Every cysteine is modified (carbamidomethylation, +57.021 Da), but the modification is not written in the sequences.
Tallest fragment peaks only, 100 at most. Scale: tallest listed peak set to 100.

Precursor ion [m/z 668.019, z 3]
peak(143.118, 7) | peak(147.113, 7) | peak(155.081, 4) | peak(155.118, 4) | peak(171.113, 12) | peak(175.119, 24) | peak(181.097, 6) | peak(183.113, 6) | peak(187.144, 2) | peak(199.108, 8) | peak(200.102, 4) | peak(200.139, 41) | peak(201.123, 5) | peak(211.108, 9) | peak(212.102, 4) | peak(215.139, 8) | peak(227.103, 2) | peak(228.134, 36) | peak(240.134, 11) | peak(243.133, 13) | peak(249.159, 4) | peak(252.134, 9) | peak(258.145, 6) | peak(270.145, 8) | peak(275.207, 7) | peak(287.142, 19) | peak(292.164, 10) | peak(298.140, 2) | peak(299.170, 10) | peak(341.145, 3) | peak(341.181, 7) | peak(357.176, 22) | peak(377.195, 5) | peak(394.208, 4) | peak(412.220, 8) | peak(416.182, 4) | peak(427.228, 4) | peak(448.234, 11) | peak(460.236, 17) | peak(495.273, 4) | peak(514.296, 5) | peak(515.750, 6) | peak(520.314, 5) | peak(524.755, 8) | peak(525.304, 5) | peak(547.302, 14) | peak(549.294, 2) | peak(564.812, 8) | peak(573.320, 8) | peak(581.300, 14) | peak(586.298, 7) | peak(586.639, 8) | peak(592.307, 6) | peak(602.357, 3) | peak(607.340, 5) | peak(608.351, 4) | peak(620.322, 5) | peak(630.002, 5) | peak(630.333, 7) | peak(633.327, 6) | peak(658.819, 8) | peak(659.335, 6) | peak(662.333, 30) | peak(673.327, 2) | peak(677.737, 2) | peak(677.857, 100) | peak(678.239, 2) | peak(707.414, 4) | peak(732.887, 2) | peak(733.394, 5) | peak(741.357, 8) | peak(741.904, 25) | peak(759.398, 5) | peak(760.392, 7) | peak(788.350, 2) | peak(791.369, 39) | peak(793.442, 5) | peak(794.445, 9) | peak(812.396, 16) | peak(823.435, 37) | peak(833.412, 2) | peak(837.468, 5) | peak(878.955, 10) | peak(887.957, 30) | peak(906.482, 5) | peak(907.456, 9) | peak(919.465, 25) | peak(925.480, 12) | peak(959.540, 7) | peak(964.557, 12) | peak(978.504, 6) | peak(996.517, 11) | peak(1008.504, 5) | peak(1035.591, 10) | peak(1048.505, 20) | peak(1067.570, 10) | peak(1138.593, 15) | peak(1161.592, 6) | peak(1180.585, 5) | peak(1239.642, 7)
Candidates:
- NLEYKPENLGEVLRGDR | 0.90
Theoretical neutral mass: 2001.0280 Da; Matched intensity: 43%; Cleavages seen: 8 of 16; From protein: Transmembrane 9 superfamily member (NEMVEDRAFT_v1g240907, A7RV70)
What each peak is:
int. LG-CO: 143.118
int. LG: 171.113
y1: 175.119
int. PE-CO: 199.108
a2: 200.139
b2-NH3: 211.108
int. PE: 227.103
b2: 228.134
y4-H2O 2+: 243.133
y4 2+: 252.134
int. YK: 292.164
int. PEN: 341.145
b3: 357.176
y14 3+: 549.294
y10 2+: 564.812
y15 3+: 592.307
y11-H2O 2+: 620.322
y16 3+: 630.002
y16 3+ iso1: 630.333
y12 2+: 677.857
y13-NH3 2+: 733.394
y13 2+: 741.904
y14 2+: 823.435
y15-H2O 2+: 878.955
y15 2+: 887.957
y11-H2O: 1239.642

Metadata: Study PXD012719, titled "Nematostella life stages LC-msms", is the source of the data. The biological material was derived from Nematostella vectensis. Enzyme used for proteolysis: trypsin. Fragmentation: HCD; instrument: Q Exactive.